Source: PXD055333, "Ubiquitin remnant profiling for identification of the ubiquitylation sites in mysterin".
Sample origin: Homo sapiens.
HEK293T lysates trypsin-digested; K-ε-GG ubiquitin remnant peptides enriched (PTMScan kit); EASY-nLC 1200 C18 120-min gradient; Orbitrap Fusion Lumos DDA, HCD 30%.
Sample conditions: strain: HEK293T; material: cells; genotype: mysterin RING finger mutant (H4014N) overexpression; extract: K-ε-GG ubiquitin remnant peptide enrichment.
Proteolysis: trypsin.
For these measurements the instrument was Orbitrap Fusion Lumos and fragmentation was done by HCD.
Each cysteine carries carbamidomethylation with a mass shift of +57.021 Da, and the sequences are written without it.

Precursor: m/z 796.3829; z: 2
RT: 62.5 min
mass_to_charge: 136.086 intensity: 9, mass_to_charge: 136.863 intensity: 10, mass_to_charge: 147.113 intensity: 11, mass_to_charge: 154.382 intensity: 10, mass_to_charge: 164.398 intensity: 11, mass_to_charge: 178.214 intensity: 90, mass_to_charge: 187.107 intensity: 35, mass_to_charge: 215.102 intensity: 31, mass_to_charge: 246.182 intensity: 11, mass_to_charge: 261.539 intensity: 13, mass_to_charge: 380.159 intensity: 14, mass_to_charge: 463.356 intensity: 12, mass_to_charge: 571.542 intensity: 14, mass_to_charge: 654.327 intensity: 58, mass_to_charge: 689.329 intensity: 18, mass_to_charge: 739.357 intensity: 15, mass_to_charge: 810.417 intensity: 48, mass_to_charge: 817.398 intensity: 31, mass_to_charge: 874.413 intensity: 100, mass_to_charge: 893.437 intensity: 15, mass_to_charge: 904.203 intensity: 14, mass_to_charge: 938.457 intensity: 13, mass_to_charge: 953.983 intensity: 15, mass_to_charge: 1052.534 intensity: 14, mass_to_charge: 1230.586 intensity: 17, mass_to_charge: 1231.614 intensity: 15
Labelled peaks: y1 147.113; y2 246.182; y6 654.327; y7 817.398; y8 874.413; y10 1230.586; y11++ 689.329; b2 215.102; y8-CH4SO 810.417; a2 187.107
Top hit: DVFNK[GG]GYGFGM[Oxidation]VK (confidence 99%)
Modified residues: a diglycine remnant of ubiquitin on K5 and oxidation on M11 | Chemical formula: C72H106N18O21S | Calculated monoisotopic mass: 1590.7501 Da | Precursor error: +0.7 ppm | Intensity explained: 56% | Bond coverage: 7 of 12 | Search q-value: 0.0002 | Residues the ladder does not order: D1-V2, N4-K5, G8-M11